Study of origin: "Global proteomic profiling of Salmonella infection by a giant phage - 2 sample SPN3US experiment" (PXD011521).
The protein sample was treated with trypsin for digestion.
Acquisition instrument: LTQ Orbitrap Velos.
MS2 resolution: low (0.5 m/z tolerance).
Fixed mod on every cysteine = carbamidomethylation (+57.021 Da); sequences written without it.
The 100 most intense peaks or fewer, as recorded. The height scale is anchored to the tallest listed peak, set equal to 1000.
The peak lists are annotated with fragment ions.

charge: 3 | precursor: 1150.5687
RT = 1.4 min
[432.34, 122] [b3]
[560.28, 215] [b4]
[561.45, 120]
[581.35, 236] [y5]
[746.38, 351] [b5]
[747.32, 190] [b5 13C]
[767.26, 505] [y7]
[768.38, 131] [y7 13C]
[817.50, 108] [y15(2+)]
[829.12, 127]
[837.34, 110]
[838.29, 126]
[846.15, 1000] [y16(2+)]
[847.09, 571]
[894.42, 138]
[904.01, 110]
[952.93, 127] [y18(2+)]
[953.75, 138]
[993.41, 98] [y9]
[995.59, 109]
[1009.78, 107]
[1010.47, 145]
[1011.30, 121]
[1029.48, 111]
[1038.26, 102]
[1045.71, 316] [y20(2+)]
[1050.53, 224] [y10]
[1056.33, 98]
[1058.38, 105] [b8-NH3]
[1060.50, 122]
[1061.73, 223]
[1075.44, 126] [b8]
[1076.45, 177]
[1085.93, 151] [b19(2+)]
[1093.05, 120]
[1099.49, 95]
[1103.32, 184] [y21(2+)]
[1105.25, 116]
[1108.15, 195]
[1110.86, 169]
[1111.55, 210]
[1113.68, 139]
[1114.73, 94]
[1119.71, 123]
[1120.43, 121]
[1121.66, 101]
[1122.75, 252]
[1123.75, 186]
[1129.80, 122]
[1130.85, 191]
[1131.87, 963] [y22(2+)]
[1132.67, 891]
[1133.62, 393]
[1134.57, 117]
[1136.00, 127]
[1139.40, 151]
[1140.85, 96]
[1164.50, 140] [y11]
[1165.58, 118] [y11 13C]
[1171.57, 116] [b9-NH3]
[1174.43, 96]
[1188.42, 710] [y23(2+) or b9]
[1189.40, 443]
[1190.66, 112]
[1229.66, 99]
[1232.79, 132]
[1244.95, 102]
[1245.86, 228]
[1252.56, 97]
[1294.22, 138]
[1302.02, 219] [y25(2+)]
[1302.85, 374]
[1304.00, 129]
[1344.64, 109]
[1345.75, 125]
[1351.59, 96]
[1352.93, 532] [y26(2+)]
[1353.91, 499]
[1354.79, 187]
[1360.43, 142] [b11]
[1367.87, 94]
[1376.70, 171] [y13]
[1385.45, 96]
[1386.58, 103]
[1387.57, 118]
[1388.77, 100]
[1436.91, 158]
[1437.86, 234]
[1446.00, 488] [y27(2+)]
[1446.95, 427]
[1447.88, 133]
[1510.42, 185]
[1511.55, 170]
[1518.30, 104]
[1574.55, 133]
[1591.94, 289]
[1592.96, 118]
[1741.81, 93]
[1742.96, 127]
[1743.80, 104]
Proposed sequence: [+26.0157]-LEYQWTNNIGDANTIGTRPDNGLLSVGVSYR
Confidence: strong
Also possible: none in contention
Monoisotopic mass: 3448.7011 Da; Mass error: -4.9 ppm; Share of listed intensity explained: 38%; Neutral mass: 3448.684 Da